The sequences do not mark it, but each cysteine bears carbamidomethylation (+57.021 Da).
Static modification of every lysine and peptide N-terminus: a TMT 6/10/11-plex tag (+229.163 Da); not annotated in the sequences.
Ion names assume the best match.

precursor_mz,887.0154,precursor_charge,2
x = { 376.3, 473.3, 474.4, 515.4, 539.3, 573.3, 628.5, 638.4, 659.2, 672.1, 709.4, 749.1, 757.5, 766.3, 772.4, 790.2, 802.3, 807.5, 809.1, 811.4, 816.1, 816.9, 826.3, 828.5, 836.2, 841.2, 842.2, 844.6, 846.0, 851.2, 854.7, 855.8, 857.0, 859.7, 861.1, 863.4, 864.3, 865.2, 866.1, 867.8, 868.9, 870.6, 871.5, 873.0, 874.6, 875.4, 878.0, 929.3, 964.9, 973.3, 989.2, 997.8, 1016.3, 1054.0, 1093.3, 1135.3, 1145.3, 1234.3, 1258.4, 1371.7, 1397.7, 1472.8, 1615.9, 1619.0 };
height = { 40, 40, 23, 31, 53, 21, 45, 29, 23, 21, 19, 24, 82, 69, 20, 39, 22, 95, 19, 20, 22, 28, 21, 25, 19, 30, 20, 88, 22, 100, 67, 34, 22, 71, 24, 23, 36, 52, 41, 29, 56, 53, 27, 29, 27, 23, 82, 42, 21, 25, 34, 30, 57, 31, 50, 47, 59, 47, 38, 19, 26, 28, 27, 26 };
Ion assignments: {"376.3": "y1", "539.3": "y2", "638.4": "y3", "766.3": "y4", "929.3": "y5", "1016.3": "y6", "1145.3": "y7", "573.3": "y7++", "1258.4": "y8", "1371.7": "y9", "1472.8": "y10", "515.4": "b3", "628.5": "b4", "1135.3": "b8", "1234.3": "b9", "1397.7": "b10", "826.3": "b6-H2O", "878.0": "p-H2O++"}
Matches:
- ATLLESYQVYK (prob. 99%)
Calculated monoisotopic mass: 1772.0126 Da; Error: +2.1 ppm; Intensity explained: 31%; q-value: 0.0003; Protein: Arginyl-tRNA--protein transferase 1 (ATE1, O95260); Protein's organism: Homo sapiens; Observed mass: 1772.016 Da; Residues the ladder does not order: none

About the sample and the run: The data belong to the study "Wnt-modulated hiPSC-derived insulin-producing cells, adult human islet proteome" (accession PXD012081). The sample was taken from Homo sapiens. Experimental condition: run type: fraction series; material: hiPSC-derived pancreatic endocrine cells and adult pancreatic islets (mixed in TMT pool); extract: basic pH reversed-phase peptide fraction. Peptides were produced with trypsin as the protease. Data were collected with CID fragmentation on Orbitrap Fusion. Fragment tolerance: 0.5 m/z.